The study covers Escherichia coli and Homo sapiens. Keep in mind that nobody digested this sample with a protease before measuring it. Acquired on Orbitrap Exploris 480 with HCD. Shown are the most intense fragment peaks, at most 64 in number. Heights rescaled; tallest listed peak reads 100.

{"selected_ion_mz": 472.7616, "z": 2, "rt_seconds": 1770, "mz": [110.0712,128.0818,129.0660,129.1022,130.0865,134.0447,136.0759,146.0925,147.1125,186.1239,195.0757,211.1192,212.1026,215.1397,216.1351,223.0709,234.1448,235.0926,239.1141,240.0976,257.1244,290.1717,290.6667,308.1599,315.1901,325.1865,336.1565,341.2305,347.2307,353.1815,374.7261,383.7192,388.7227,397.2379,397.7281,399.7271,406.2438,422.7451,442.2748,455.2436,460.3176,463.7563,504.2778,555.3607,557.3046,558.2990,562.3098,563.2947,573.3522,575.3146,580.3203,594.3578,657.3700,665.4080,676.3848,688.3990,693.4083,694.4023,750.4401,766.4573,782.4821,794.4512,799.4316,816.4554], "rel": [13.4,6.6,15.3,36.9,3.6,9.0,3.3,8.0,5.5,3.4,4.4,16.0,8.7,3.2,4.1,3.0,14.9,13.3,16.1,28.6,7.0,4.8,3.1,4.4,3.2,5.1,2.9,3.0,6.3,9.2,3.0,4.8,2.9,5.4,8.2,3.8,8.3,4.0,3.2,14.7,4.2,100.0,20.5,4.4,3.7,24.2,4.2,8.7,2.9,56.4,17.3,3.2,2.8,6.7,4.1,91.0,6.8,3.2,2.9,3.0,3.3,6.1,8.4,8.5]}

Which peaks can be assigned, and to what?
y1+ 134.0447, int. LT 215.1397, y2+ 235.0926, b2-H2O+ 239.1141, b2-NH3+ 240.0976, b2+ 257.1244, b5-H2O++ 290.1717, b5-NH3++ 290.6667, int. LAR 341.2305, b3-NH3+ 353.1815, b7-H2O++ 397.2379, b7-NH3++ 397.7281, y7-H2O++ 399.7271, b7++ 406.2438, int. ARLT 442.2748, precursor-H2O++ 463.7563, y4+ 504.2778, y5-H2O+ 557.3046, y5+ 575.3146, b5-NH3+ 580.3203, y6+ 688.3990, b6-NH3+ 693.4083, b7-NH3+ 794.4512, y7-NH3+ 799.4316, y7+ 816.4554

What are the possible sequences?
QQLARLTD
Est. probability: 0.99
Runners-up: none

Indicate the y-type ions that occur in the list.
y1, y2, y4, y5, y6 and y7.

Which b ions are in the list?
b2 and b7.

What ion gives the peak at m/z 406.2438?
m/z 406.2438 is b7++: the first 7 residues (QQLARLT), charge 2+.

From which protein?
COP9 signalosome complex subunit 8 (COPS8, Q99627, Homo sapiens), residues 195 to 202.